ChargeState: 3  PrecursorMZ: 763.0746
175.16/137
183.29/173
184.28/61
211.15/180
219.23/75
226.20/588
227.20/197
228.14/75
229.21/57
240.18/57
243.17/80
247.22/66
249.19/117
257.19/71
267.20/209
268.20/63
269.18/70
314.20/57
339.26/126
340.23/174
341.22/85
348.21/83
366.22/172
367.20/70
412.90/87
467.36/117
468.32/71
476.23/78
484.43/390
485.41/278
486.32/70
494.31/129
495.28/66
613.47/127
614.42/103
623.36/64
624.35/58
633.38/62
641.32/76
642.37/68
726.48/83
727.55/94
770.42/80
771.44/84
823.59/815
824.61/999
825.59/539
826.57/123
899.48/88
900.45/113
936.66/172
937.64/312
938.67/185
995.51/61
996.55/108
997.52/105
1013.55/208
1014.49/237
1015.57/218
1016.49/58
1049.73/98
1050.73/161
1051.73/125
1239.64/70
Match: EHVQFEENPQILPLEPLVR
Confidence: near certain, 99%
Alternative assignments: none close
Modifications: none
Calculated monoisotopic mass: 2286.2008 Da
Error: +0.5 ppm
Intensity explained: 35%
Bond coverage: 14 of 18
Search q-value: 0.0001
Protein's organism: Apis mellifera
Order taken from the database: E1-H2, P9-Q10, P16-V18
What each peak is:
| m/z | ion |
|---|---|
| 175.16 | y1 +R |
| 484.43 | y4 +PLV |
| 613.47 | y5 +E |
| 726.48 | y6 +L |
| 823.59 | y7 +P |
| 936.66 | y8 +L |
| 1049.73 | y9 +I |
| 267.20 | b2 +EH |
| 366.22 | b3 +V |
| 494.31 | b4 +Q |
| 641.32 | b5 +F |
| 770.42 | b6 +E |
| 899.48 | b7 +E |
| 1013.55 | b8 +N |
| 257.19 | y2-NH3 |
| 467.36 | y4-NH3 |
| 249.19 | b2-H2O |
| 348.21 | b3-H2O |
| 476.23 | b4-H2O |
| 623.36 | b5-H2O |
| 995.51 | b8-H2O |
| 996.55 | b8-NH3 |

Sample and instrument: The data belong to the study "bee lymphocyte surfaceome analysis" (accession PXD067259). The sample comes from Apis mellifera. Conditions of this sample: material: hemocytes; extract: cell-surface tryptic shaving peptides. Digested with trypsin. Instrument = Orbitrap Exploris 240; fragmentation = HCD. Fragment m/z values are accurate only to about 0.5.